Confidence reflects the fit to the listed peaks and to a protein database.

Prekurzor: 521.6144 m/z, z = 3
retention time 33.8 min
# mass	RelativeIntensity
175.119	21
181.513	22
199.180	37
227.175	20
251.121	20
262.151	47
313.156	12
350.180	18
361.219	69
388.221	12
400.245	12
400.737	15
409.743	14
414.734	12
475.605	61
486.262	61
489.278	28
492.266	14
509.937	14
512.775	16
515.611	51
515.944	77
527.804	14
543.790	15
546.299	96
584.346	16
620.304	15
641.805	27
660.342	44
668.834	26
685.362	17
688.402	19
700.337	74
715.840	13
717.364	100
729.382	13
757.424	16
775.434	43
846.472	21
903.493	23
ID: LLKAFDSAGNGQVSR, confident
Mods: none | Calculated monoisotopic mass: 1561.8213 Da | Error: +0.1 ppm | Share of listed intensity explained: 69% | Taxon: Chlamydomonas reinhardtii | Observed mass: 1561.821 Da
Annotation:
175.119 → y(1) +R
262.151 → y(2) +S
361.219 → y(3) +V
489.278 → y(4) +Q
546.299 → y(5) +G
660.342 → y(6) +N
717.364 → y(7) +G
668.834 → y(13)++
227.175 → b(2) +LL
688.402 → b(6)
775.434 → b(7) +S
388.221 → b(7)++
846.472 → b(8) +A
903.493 → b(9) +G
700.337 → y(7)-NH3
350.180 → y(7)-H2O++
757.424 → b(7)-H2O
414.734 → b(8)-H2O++
199.180 → a(2)
515.611 → prec-H2O+++
515.944 → prec-NH3+++

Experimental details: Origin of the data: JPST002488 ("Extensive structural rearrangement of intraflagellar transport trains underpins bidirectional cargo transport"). The sample originates from Chlamydomonas reinhardtii. Protease: trypsin. What were the spectra measured on? Orbitrap Eclipse.